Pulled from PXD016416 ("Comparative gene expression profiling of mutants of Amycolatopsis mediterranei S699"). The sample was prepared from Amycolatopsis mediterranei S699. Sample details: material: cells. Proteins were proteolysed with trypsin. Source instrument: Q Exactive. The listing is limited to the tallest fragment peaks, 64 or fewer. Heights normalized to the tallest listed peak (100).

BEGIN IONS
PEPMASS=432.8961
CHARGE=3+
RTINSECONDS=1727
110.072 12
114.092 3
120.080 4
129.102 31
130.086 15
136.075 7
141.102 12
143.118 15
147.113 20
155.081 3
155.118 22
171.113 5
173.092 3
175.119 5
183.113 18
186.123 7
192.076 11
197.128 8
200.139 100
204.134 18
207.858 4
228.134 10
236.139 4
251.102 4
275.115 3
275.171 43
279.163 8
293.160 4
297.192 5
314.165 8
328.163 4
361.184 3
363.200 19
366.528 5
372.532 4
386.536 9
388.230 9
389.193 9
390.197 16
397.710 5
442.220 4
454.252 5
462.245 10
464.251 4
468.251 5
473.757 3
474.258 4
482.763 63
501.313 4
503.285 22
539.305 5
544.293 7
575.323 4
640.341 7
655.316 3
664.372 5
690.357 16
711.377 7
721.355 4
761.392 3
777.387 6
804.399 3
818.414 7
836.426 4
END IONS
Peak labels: 110.072 [Imm-H], 129.102 [y1-H2O+], 130.086 [y1-NH3+], 143.118 [internal IG-CO], 147.113 [y1+], 171.113 [internal IG], 186.123 [y2-H2O+], 200.139 [a2+], 204.134 [y2+], 228.134 [b2+], 275.171 [y3+], 390.197 [y4+], 503.285 [y5+], 640.341 [y6+], 711.377 [y7+]
Sequence: NIGIM[Carbamidomethyl]AHIDAGK (prob. 0.40); or [Carbamidomethyl]-NIGIMAHIDAGK (prob. 0.30)
Too few site-determining ions to place the modification firmly.
Neutral mass: 1295.666 Da